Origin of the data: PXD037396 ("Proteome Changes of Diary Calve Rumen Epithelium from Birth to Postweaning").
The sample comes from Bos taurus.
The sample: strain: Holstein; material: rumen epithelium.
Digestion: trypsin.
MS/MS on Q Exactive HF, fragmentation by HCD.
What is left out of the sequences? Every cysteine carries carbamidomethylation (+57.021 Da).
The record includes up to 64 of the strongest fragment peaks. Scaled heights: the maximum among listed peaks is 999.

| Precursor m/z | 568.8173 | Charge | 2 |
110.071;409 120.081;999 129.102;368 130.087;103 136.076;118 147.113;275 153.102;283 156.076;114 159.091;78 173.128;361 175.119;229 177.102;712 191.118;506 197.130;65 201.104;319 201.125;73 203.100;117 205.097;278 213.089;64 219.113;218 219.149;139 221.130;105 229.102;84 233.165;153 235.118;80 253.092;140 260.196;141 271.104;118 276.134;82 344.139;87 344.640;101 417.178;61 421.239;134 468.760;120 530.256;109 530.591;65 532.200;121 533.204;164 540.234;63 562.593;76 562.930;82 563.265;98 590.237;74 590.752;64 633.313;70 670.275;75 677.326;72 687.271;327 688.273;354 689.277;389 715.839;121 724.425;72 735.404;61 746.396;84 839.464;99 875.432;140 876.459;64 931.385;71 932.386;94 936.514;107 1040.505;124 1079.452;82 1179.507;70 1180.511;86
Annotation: H immonium (110.07) | y1-H2O (129.10) | a2 (173.13) | y1 (147.11) | y2 (260.20) | y8^2+ (468.76) | y8 (936.51) | y1-NH3 (130.09) | y7 (839.46) | b2 (201.13) | y6 (724.43)
Putative IDs:
- SIPDVDLHLK (moderate)